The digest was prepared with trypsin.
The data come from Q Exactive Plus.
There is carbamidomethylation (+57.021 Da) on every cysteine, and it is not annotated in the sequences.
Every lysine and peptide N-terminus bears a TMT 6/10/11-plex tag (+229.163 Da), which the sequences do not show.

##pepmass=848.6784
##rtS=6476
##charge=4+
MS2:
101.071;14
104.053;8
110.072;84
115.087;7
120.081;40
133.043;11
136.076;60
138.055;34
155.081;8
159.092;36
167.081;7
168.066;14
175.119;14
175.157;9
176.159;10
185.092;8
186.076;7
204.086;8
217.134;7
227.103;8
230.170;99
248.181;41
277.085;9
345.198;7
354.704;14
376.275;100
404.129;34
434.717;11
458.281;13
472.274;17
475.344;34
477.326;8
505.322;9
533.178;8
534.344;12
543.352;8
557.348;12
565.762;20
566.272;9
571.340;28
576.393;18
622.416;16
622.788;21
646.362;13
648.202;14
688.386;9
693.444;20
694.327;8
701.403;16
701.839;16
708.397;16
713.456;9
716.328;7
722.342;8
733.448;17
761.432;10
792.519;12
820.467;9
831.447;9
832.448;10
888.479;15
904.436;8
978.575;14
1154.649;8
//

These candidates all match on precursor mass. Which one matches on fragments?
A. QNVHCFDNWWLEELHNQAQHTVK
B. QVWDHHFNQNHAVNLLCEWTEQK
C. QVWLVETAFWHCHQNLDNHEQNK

Option A.

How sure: firm
Assignments: 101.07 (Q immonium), 110.07 (H immonium), 120.08 (F immonium), 133.04 (C(cam) immonium), 159.09 (W immonium), 230.17 (cleaved tag), 354.70 (b4++), 376.28 (y1), 434.72 (b5++), 472.27 (b2), 475.34 (y2), 543.35 (a3), 565.76 (b7++), 571.34 (b3), 576.39 (y3), 622.79 (b8++), 646.36 (y9++), 708.40 (b4), 713.46 (y4), 888.48 (y13++), 1154.65 (y8)